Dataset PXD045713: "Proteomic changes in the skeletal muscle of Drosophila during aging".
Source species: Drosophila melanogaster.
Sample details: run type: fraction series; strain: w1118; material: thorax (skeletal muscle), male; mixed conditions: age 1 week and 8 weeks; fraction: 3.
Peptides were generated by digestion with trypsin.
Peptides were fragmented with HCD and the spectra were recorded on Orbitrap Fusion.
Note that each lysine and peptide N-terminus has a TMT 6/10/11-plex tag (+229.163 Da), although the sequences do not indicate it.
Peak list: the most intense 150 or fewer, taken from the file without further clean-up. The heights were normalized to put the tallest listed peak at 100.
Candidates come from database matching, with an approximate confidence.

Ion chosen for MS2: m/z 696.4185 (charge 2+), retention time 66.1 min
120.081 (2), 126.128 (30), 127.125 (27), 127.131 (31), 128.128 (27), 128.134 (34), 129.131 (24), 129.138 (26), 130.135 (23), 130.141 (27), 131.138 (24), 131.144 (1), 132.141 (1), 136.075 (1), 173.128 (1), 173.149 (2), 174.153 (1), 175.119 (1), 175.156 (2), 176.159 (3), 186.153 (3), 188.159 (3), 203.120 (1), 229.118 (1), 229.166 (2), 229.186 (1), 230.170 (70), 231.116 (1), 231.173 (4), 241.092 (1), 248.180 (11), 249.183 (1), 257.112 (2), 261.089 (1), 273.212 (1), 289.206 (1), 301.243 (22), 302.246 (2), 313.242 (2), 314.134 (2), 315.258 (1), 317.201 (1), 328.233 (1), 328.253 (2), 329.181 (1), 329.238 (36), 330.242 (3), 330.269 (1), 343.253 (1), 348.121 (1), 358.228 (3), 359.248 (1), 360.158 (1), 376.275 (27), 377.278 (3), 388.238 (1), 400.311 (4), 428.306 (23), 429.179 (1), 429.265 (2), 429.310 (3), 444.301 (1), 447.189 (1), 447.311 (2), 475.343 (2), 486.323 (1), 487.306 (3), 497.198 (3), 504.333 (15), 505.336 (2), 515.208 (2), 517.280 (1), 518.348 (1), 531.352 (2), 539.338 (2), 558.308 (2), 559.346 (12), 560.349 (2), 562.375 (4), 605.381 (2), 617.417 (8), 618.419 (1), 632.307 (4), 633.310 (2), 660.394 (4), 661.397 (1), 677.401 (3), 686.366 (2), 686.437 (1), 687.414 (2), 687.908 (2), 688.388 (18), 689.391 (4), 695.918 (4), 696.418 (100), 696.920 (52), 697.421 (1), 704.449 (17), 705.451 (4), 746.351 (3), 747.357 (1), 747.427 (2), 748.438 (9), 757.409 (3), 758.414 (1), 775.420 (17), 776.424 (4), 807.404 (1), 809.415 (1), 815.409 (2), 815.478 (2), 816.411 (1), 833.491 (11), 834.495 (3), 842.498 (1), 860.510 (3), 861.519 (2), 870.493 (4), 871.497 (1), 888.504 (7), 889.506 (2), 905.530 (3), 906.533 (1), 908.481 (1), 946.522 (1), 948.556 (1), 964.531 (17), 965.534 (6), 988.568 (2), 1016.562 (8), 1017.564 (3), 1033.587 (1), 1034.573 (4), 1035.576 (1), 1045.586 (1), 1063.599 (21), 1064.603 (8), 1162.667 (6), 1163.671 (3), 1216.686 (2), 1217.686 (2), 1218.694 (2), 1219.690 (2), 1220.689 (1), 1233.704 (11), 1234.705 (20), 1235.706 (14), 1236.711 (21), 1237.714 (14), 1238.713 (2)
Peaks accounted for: 376.275 (y1) | 504.333 (y2) | 617.417 (y3) | 704.449 (y4) | 833.491 (y5) | 964.531 (y6) | 1063.599 (y7) | 329.238 (b1) | 428.306 (b2) | 559.346 (b3) | 688.388 (b4) | 775.420 (b5) | 888.504 (b6) | 1016.562 (b7) | 359.248 (y1-NH3) | 486.323 (y2-H2O) | 487.306 (y2-NH3) | 686.437 (y4-H2O) | 815.478 (y5-H2O) | 946.522 (y6-H2O) | 1045.586 (y7-H2O) | 757.409 (b5-H2O) | 870.493 (b6-H2O) | 301.243 (a1) | 400.311 (a2) | 531.352 (a3) | 660.394 (a4) | 747.427 (a5) | 860.510 (a6) | 988.568 (a7) | 687.414 (prec-H2O^2) | 696.418 (prec^2) | 203.120 (internal VM-CO) | 231.116 (internal VM) | 261.089 (internal ME) | 329.181 (internal SLQ) | 348.121 (internal MES) | 360.158 (internal VME) | 447.189 (internal VMES) | 230.170 (whole tag) | 126.128 (reporter ion) | 127.125 (reporter ion) | 127.131 (reporter ion) | 128.128 (reporter ion) | 128.134 (reporter ion) | 129.131 (reporter ion) | 129.138 (reporter ion) | 130.135 (reporter ion) | 130.141 (reporter ion) | 131.138 (reporter ion) | 131.144 (reporter ion) | 132.141 (reporter ion M+1) | 231.173 (whole tag M+1) | 302.246 (a1 M+1) | 330.242 (b1 M+1) | 377.278 (y1 M+1) | 429.310 (b2 M+1) | 505.336 (y2 M+1) | 560.349 (b3 M+1) | 618.419 (y3 M+1) | 661.397 (a4 M+1) | 689.391 (b4 M+1) | 696.920 (prec^2 M+1) | 697.421 (prec^2 M+2) | 705.451 (y4 M+1) | 758.414 (b5-H2O M+1) | 776.424 (b5 M+1) | 834.495 (y5 M+1) | 861.519 (a6 M+1) | 871.497 (b6-H2O M+1) | 889.506 (b6 M+1) | 965.534 (y6 M+1) | 1017.564 (b7 M+1) | 1064.603 (y7 M+1)
Best match: VVMESLQK
Posterior probability: 99%
Modified residues: only the fixed ones | Formula: C56[13C]8H112N12[15N]2O17S | Monoisotopic mass: 1390.8260 Da | Explained intensity: 79% | Backbone bonds with an ion: 7 of 7 | Protein's organism: Drosophila melanogaster | Measured neutral mass: 1390.822 Da | Residues whose order the peaks leave open: none